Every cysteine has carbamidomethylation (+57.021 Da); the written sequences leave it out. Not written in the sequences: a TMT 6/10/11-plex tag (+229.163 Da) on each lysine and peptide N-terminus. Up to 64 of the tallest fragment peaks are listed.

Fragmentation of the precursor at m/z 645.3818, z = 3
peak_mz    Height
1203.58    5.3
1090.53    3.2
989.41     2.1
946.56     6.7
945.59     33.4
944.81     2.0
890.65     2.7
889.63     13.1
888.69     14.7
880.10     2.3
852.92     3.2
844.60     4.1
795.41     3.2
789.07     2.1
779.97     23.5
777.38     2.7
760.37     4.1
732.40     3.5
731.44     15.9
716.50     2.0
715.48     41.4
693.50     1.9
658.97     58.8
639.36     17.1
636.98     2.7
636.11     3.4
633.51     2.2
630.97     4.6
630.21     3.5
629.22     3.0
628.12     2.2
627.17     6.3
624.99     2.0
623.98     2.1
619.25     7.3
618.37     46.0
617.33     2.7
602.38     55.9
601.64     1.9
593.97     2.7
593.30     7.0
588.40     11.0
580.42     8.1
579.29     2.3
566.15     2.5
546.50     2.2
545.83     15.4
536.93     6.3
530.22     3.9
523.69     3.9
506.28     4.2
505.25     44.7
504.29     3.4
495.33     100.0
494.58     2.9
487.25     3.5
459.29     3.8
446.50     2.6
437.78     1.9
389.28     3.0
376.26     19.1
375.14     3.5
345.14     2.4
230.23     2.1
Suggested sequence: DRYLPDTLLLEK (99%)
Calculated mass: 1933.1290 Da
Precursor error: -2.8 ppm
Explained intensity: 79%
From protein: Catechol O-methyltransferase (Comt, P22734)
Protein positions: 188-199
Neutral mass: 1933.124 Da
Residues whose order the peaks leave open: R2-Y3, P5-D6
Identified fragments: 345.14 -> b1+, 376.26 -> y1+, 389.28 -> b4++, 487.25 -> y2-H2O+, 495.33 -> b6++, 505.25 -> y2+, 506.28 -> y2+ isotope, 545.83 -> b7++, 579.29 -> y8++, 602.38 -> b8++, 618.37 -> y3+, 619.25 -> y3+ isotope, 636.11 -> y9++, 639.36 -> p-H2O+++, 658.97 -> b9++, 715.48 -> b10++, 731.44 -> y4+, 732.40 -> y4+ isotope, 760.37 -> b4-NH3+, 777.38 -> b4+, 779.97 -> b11++, 795.41 -> y11++, 844.60 -> y5+, 945.59 -> y6+, 946.56 -> y6+ isotope, 989.41 -> b6+, 1090.53 -> b7+, 1203.58 -> b8+

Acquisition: The origin of the sample is Rattus norvegicus. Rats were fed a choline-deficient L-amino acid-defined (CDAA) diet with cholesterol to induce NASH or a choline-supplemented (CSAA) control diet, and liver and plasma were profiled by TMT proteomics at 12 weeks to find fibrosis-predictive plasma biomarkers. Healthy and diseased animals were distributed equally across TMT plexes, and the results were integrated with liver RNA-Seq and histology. Conditions of this sample: strain: Han Wistar (RjHan:WI); time: 12 weeks on diet; diet: CDAA and CSAA animals mixed in one TMT plex. The sample was digested using trypsin. The instrument was Orbitrap Fusion Lumos, and the fragmentation method was CID. The fragment scans are low resolution (about ±0.5 m/z).